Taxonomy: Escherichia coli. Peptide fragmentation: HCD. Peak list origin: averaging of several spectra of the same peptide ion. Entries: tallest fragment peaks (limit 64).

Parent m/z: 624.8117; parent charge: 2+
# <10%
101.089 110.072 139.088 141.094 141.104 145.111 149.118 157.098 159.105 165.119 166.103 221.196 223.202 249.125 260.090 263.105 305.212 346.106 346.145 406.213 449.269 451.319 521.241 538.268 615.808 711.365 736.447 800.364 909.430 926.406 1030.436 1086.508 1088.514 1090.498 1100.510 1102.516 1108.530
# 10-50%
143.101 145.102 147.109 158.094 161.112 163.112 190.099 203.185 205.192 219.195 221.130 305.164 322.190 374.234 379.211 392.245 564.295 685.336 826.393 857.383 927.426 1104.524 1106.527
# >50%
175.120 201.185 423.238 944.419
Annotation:
175.120: y1
322.190: y2
423.238: y3
538.268: y4
685.336: y5
800.364: y6
857.383: y7
392.245: b1
449.269: b2
564.295: b3
711.365: b4
826.393: b5
927.426: b6
158.094: y1-NH3
305.164: y2-NH3
406.213: y3-NH3
521.241: y4-NH3
909.430: b6-H2O
615.808: precursor-H2O++
221.130: int. TF-CO
249.125: int. TF
263.105: int. DF
305.212: whole tag
Peptide: [iTRAQ8plex]-SGDFDTFR (prob. 99%)
Modified residues: an iTRAQ 8-plex tag on the N-terminus | Share of listed intensity explained: 50% | Bonds covered: 7 of 7 | Protein match: Transcription termination/antitermination protein NusA (nusA, P0AFF6) | Protein positions: 53-60